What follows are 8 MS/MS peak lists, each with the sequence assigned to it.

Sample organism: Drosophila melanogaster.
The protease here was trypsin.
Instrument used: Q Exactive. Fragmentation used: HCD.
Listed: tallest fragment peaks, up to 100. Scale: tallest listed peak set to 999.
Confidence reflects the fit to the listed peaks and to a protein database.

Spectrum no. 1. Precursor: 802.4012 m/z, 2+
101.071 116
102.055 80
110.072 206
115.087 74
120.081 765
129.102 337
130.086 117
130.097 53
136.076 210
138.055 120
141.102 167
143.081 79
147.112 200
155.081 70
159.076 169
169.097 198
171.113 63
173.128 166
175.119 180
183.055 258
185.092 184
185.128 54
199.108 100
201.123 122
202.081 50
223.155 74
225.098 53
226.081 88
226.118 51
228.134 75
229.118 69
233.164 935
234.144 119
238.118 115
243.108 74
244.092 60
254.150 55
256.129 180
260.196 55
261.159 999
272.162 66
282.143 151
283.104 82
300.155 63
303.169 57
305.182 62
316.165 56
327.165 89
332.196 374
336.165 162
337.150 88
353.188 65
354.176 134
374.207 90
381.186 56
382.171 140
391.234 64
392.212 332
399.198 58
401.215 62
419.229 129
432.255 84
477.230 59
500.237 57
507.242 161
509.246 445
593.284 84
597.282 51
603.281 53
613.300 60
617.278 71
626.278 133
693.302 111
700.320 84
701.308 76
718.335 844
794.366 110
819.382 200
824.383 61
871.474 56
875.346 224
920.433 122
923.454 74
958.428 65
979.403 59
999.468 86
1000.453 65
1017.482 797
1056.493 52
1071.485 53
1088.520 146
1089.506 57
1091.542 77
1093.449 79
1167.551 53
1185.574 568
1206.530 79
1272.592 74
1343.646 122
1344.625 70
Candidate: FLASPAPTTPNN(deam)SSAK - firm
Calculated monoisotopic mass: 1602.7890 Da | Matched intensity: 68% | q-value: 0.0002 | From protein: Transcription elongation factor S-II (TfIIS, P20232) | Species: Drosophila melanogaster
Labelled peaks: y1 at 147.112; y3 at 305.182; y4 at 392.212; y5 at 507.242; y7 at 718.335; y8 at 819.382; y9 at 920.433; y10 at 1017.482; y10^2+ at 509.246; y11 at 1088.520; y12 at 1185.574; y12^2+ at 593.284; y13 at 1272.592; y14 at 1343.646; b2 at 261.159; b3 at 332.196; b4 at 419.229; y1-18 at 129.102; y1-17 at 130.086; y2-17 at 201.123; y4-18 at 374.207; y7-18 at 700.320; y7-17 at 701.308; y10-18 at 999.468; y10-17 at 1000.453; y10-18^2+ at 500.237; y11-17 at 1071.485; y12-18 at 1167.551; b4-18 at 401.215; a2 at 233.164; a4 at 391.234; internal PA-28 at 141.102; internal AS at 159.076; internal PA at 169.097; internal PT-28 at 171.113; internal SP at 185.092; internal LA at 185.128; internal PT at 199.108; internal ASP-18 at 238.118; internal LAS-18 at 254.150; internal ASP at 256.129; internal LAS at 272.162; internal PTT-18 at 282.143; internal PTT at 300.155; internal ASPA at 327.165; internal PTTPNN(deam) at 626.278; immonium F at 120.081

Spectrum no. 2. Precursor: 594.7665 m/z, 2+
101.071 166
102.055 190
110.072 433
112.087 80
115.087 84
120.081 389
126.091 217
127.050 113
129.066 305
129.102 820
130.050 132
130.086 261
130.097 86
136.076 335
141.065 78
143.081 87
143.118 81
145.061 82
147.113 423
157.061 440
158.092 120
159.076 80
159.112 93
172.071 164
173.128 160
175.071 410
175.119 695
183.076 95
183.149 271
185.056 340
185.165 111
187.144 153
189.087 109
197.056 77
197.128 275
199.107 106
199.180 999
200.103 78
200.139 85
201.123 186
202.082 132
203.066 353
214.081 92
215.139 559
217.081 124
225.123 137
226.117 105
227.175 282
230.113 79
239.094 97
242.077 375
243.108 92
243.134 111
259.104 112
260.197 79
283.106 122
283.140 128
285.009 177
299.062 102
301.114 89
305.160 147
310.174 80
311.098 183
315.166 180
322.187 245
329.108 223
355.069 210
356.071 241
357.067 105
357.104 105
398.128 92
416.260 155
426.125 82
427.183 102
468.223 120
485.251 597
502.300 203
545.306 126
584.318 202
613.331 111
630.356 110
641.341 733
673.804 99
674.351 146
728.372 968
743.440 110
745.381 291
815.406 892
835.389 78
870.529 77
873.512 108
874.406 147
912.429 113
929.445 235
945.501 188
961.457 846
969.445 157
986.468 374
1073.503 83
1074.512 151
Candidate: N(deam)SGNSSGVYFR - good
Calculated monoisotopic mass: 1187.5207 Da | Matched intensity: 36% | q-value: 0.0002 | From protein: Caprin homolog (Capr, Q9I7D3) | Species: Drosophila melanogaster
Labelled peaks: y1 at 175.119; y2 at 322.187; y3 at 485.251; y4 at 584.318; y5 at 641.341; y6 at 728.372; y7 at 815.406; y8 at 929.445; y9 at 986.468; y10 at 1073.503; b2 at 203.066; y1-17 at 158.092; y2-17 at 305.160; y3-17 at 468.223; y9-17 at 969.445; b2-18 at 185.056; b3-18 at 242.077; b4-17 at 357.104; a2 at 175.071; internal SGN at 259.104; immonium R-17 at 112.087; immonium F at 120.081; immonium Y at 136.076

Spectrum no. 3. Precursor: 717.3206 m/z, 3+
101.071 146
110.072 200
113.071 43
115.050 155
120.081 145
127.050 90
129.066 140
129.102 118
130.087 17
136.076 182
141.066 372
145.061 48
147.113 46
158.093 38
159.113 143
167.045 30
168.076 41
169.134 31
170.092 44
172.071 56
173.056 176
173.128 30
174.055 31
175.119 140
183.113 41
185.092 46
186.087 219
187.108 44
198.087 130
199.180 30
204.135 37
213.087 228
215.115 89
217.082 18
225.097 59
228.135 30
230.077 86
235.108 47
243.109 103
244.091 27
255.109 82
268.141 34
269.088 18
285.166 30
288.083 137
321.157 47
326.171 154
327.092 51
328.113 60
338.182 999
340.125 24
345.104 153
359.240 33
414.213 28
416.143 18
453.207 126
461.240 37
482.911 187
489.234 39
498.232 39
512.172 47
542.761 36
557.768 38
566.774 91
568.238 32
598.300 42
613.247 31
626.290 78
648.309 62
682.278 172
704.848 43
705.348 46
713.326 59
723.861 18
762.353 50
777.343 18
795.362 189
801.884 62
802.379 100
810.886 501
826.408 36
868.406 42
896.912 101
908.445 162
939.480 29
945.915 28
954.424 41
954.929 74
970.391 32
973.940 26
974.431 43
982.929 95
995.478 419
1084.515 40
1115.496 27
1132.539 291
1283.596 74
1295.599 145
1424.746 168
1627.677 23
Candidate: GGAGN(deam)GDPDLYHSLINDDYR - good
Calculated monoisotopic mass: 2148.9348 Da | Matched intensity: 72% | From protein: FI21118p1 (Dmel\CG4887, Q9VPY4) | Species: Drosophila melanogaster
Labelled peaks: y1 at 175.119; y2 at 338.182; y3 at 453.207; y4 at 568.238; y5 at 682.278; y6 at 795.362; y7 at 908.445; y8 at 995.478; y9 at 1132.539; y9^2+ at 566.774; y10 at 1295.599; y10^2+ at 648.309; y11^2+ at 704.848; y12^2+ at 762.353; y13^2+ at 810.886; y14^2+ at 868.406; y15^2+ at 896.912; y16^2+ at 954.424; y17^2+ at 982.929; b2 at 115.050; b3 at 186.087; b4 at 243.109; y2-17 at 321.157; y8-18^2+ at 489.234; y9-18^2+ at 557.768; y13-18^2+ at 801.884; y13-17^2+ at 802.379; y16-17^2+ at 945.915; b3-18 at 168.076; b4-18 at 225.097; b5-18 at 340.125; b7-18 at 512.172; b13-17^2+ at 613.247; a3 at 158.093; a4 at 215.115; internal GA-28 at 101.071; internal GA at 129.066; internal GN(deam)-28 at 145.061; internal GN(deam) at 173.056; internal DP-28 at 185.092; internal DP at 213.087; internal IN at 228.135; internal ND at 230.077; internal AGN(deam) at 244.091; internal N(deam)GD at 288.083; internal PDL at 326.171; internal DPD at 328.113; internal NDD at 345.104; internal LYH at 414.213; internal PDLYH at 626.290; internal PDLYHS at 713.326; immonium H at 110.072; immonium Y at 136.076; y11^2+ M+1 at 705.348; y16^2+ M+1 at 954.929

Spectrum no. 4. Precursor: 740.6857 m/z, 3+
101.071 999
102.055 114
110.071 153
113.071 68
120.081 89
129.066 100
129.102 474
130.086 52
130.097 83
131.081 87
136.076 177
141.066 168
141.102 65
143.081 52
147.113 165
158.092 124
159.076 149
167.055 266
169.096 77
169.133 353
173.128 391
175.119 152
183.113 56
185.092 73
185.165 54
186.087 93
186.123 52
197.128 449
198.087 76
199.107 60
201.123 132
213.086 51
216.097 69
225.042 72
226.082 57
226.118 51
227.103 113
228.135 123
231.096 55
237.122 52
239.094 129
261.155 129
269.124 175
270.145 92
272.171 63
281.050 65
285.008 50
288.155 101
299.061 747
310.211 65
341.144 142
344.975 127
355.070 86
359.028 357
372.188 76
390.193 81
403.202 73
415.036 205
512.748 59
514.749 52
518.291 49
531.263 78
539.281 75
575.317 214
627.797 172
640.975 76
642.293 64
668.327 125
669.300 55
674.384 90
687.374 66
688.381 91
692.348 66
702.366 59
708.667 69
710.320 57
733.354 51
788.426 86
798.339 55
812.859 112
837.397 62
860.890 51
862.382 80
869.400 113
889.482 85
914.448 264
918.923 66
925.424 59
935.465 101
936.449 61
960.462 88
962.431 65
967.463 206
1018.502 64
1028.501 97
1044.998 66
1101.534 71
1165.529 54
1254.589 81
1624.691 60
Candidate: ASQPVINDTEM(ox)ETNVGKENK - firm
Calculated monoisotopic mass: 2219.0376 Da | Matched intensity: 33% | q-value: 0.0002 | From protein: Something that sticks like glue, isoform A (snama, Q9XZ21) | Species: Drosophila melanogaster | Cleavage: one end was not made by the enzyme
Labelled peaks: y1 at 147.113; y2 at 261.155; y2^2+ at 131.081; y3 at 390.193; y4 at 518.291; y5 at 575.317; y6 at 674.384; y7 at 788.426; y8 at 889.482; y9 at 1018.502; y10 at 1165.529; y14 at 1624.691; y14^2+ at 812.859; y15^2+ at 869.400; y16^2+ at 918.923; y17^2+ at 967.463; b2 at 159.076; y1-18 at 129.102; y1-17 at 130.086; y3-18 at 372.188; y15-64^2+ at 837.397; y15-17^2+ at 860.890; y17-64^2+ at 935.465; b2-18 at 141.066; b3-18 at 269.124; immonium Q at 101.071; immonium E at 102.055

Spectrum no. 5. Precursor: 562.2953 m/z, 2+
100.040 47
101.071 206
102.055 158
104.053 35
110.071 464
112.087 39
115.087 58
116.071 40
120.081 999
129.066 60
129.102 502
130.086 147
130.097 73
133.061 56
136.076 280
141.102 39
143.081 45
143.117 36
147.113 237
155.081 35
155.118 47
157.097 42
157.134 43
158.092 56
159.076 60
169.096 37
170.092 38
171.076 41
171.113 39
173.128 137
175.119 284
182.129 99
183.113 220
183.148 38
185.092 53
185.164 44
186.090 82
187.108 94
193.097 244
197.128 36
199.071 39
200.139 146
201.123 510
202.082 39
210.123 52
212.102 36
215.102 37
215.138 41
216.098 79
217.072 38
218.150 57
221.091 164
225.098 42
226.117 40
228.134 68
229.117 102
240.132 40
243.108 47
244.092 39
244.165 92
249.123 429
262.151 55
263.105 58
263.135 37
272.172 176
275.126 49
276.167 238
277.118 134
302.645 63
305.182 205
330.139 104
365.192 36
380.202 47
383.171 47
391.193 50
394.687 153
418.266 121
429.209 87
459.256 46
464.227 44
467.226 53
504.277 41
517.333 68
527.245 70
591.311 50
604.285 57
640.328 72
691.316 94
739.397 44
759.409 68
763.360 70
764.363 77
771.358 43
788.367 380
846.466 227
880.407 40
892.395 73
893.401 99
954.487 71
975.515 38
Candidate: FESNQVISAK at M+1 - firm
Calculated monoisotopic mass: 1121.5717 Da | Matched intensity: 40% | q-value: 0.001 | From protein: LD31163p (ssp, Q9VTT3) | Species: Drosophila melanogaster
Labelled peaks: y1 at 147.113; y2 at 218.150; y3 at 305.182; y4 at 418.266; y5 at 517.333; y8 at 846.466; y9 at 975.515; b2 at 277.118; y1-18 at 129.102; y1-17 at 130.086; y2-18 at 200.139; y2-17 at 201.123; a2 at 249.123; internal SNQ at 330.139; internal SNQV at 429.209; immonium Q at 101.071; immonium E at 102.055; immonium F at 120.081

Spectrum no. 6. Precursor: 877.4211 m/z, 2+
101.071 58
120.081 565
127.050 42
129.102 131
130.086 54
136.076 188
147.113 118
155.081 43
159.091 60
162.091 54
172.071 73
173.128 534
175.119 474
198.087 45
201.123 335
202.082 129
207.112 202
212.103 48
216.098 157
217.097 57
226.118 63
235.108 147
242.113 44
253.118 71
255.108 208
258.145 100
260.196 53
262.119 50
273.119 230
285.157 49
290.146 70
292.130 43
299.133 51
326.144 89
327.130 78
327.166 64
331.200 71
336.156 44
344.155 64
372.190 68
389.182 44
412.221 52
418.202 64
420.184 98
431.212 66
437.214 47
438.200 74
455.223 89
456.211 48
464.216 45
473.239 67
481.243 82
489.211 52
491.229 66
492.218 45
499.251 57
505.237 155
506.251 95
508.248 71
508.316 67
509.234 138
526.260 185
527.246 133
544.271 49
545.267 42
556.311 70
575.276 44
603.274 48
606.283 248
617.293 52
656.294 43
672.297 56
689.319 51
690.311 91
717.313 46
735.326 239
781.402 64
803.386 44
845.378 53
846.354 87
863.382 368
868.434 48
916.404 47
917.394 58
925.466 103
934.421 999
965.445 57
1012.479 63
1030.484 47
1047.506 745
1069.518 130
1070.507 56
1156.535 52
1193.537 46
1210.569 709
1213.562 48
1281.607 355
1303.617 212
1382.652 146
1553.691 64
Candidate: SLGNTAYLAQETSQDR - firm
Calculated monoisotopic mass: 1752.8279 Da | Matched intensity: 64% | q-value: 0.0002 | From protein: Mediator of RNA polymerase II transcription subunit 27 (MED27, Q9VNG0) | Species: Drosophila melanogaster | Cleavage: one end was not made by the enzyme
Labelled peaks: y1 at 175.119; y2 at 290.146; y3 at 418.202; y4 at 505.237; y5 at 606.283; y6 at 735.326; y7 at 863.382; y8 at 934.421; y9 at 1047.506; y10 at 1210.569; y11 at 1281.607; y12 at 1382.652; b2 at 201.123; b3 at 258.145; b4 at 372.190; b5 at 473.239; b6 at 544.271; y2-17 at 273.119; y6-18 at 717.313; y7-18 at 845.378; y7-17 at 846.354; y8-18 at 916.404; y8-17 at 917.394; y9-17 at 1030.484; y10-17 at 1193.537; b5-18 at 455.223; b5-17 at 456.211; b6-18 at 526.260; b6-17 at 527.246; b7-18 at 689.319; b7-17 at 690.311; b8-17 at 803.386; a2 at 173.128; internal GN at 172.071; internal NT-18 at 198.087; internal AY-28 at 207.112; internal NT at 216.098; internal AY at 235.108; internal LGN at 285.157; internal TAY at 336.156; internal GNTA at 344.155; immonium Q at 101.071; immonium Y at 136.076

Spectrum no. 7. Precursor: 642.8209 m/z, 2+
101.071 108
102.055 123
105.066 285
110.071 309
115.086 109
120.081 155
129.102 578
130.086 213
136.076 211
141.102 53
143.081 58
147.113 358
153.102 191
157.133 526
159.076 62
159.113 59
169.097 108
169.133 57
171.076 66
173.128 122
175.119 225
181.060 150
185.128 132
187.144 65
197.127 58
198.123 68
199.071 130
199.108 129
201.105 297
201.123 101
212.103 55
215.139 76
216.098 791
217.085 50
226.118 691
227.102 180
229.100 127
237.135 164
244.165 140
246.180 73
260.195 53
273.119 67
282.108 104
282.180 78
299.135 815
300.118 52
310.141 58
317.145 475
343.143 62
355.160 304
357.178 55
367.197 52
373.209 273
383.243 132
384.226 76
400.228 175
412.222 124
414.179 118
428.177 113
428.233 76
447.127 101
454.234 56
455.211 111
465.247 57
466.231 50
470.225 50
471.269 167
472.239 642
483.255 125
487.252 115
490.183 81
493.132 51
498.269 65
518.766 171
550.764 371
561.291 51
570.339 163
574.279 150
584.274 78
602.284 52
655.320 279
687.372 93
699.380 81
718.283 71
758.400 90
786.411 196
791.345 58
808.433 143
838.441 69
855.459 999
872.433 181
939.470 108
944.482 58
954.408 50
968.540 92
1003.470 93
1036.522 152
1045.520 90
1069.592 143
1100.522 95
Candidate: AIPMNM(ox)LDHVK - good
Calculated monoisotopic mass: 1283.6366 Da | Matched intensity: 23% | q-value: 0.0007 | From protein: FACT complex subunit spt16 (dre4, Q8IRG6) | Species: Drosophila melanogaster | Cleavage: one end was not made by the enzyme
Labelled peaks: y1 at 147.113; y2 at 246.180; y3 at 383.243; y4 at 498.269; y6 at 758.400; y7 at 872.433; y8 at 1003.470; y9 at 1100.522; y9^2+ at 550.764; b2 at 185.128; b3 at 282.180; y1-18 at 129.102; y1-17 at 130.086; y7-64 at 808.433; y8-64 at 939.470; y9-64 at 1036.522; y9-64^2+ at 518.766; a2 at 157.133; immonium H at 110.071

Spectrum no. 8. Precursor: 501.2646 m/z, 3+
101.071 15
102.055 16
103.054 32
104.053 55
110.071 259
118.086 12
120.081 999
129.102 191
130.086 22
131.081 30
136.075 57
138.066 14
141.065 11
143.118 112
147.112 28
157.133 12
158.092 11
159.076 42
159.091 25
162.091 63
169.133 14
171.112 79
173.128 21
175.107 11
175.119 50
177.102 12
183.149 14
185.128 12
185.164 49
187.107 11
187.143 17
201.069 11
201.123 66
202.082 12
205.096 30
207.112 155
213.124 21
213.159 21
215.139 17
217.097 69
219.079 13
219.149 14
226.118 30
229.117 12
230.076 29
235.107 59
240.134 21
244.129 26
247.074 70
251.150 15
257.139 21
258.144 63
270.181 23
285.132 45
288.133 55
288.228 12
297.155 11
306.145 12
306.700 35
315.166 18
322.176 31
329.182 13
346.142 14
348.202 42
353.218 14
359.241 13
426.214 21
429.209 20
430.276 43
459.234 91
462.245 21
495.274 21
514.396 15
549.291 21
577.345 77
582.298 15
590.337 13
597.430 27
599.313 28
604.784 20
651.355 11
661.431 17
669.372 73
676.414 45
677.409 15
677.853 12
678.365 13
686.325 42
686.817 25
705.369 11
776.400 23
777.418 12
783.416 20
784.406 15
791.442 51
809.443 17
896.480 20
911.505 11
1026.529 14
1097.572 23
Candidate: FSAVADKNPLHFGV - firm
Calculated monoisotopic mass: 1500.7725 Da | Matched intensity: 60% | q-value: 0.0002 | From protein: FACT complex subunit spt16 (dre4, Q8IRG6) | Species: Drosophila melanogaster | Cleavage: one end was not made by the enzyme
Labelled peaks: y1 at 118.086; y2 at 175.107; y3 at 322.176; y4 at 459.234; y6 at 669.372; y7 at 783.416; y8 at 911.505; y9 at 1026.529; y10 at 1097.572; y10^2+ at 549.291; y13^2+ at 677.853; b2 at 235.107; b3 at 306.145; b2-18 at 217.097; b3-18 at 288.133; b11-17^2+ at 582.298; a2 at 207.112; internal SA-28 at 131.081; internal SA-18 at 141.065; internal AV-28 at 143.118; internal SA at 159.076; internal AV at 171.112; internal FG-28 at 177.102; internal FG at 205.096; internal SAV-18 at 240.134; internal DK at 244.129; internal LH at 251.150; internal HF-28 at 257.139; internal SAV at 258.144; internal HF at 285.132; internal ADK at 315.166; internal SAVA at 329.182; internal PLH at 348.202; internal ADKN at 429.209; internal NPLH at 462.245; internal PLHF at 495.274; immonium H at 110.071; immonium F at 120.081